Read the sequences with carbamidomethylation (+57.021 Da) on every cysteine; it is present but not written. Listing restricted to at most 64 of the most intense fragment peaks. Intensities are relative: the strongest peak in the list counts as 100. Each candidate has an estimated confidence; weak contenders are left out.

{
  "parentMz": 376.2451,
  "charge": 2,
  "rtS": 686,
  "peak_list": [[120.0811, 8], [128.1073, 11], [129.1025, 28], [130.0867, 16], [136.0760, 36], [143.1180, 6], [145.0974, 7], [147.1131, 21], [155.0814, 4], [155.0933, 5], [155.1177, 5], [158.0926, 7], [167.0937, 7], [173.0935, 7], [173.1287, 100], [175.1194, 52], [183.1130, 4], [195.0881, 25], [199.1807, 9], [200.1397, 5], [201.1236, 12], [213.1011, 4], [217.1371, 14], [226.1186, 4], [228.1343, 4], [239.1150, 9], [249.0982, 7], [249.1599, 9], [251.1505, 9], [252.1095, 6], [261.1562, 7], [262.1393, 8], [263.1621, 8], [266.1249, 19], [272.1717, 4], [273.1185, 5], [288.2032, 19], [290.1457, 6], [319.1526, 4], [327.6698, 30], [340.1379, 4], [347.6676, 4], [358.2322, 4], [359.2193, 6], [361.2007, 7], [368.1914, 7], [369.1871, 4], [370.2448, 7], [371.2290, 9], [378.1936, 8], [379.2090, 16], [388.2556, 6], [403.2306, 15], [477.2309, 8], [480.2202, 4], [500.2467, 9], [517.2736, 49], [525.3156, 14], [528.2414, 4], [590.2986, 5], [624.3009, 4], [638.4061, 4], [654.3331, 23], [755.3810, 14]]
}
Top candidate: no confident match

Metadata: In terms of species, the sample is from Moorella thermoacetica ATCC 39073. The sample: strain: ATCC 39073. Cleavage enzyme: trypsin. Measured on Orbitrap Fusion Lumos (HCD).